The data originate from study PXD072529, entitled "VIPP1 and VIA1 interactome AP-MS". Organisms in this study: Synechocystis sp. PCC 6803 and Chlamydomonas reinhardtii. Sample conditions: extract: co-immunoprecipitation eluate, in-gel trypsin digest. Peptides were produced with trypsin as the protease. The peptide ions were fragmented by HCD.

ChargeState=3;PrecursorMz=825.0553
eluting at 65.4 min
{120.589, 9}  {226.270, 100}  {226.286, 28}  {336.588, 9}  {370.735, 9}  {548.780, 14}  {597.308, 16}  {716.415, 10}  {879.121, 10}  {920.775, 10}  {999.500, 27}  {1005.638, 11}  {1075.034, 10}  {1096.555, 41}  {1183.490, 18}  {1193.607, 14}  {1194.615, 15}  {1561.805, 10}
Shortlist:
  FYYHQLGGC(+57.02)GPPPPTC(+57.02)GPNVVR: possible, 60%
Peak annotations: 999.500 y9; 1096.555 y10; 548.780 y10++; 1193.607 y11; 597.308 y11++; 1183.490 b10; 1194.615 y11 iso1